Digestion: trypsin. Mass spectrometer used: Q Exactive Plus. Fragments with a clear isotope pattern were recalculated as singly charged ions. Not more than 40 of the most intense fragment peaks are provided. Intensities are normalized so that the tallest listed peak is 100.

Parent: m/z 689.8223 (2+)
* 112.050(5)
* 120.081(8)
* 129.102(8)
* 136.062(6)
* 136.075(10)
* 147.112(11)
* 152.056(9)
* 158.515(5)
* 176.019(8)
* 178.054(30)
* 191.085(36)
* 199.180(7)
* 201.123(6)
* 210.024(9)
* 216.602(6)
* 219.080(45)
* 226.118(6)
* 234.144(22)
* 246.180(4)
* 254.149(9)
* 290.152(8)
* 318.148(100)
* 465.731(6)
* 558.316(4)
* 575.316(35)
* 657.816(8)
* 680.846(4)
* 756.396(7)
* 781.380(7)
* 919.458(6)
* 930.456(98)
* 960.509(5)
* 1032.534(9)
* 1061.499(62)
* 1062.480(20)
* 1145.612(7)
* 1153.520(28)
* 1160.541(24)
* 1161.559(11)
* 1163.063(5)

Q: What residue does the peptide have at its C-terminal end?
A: K, that is, lysine.

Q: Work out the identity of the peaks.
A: 318.148 b3, 930.456 y7, 1061.499 y8, 219.080 b2, 191.085 a2, 575.316 y4, 147.112 y1, 254.149 b3-64, 129.102 y1-18, 290.152 a3, 465.731 y7^2+

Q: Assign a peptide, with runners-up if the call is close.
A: M(ox)AVMPEEELWK
Confidence: 99%

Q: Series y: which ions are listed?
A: y1, y4, y7 and y8.

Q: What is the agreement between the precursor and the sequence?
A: The expected m/z is 689.8227, making the error -0.6 ppm.

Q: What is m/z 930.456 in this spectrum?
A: m/z 930.456 represents y7, namely the last 7 residues (PEEELWK), charge 1+.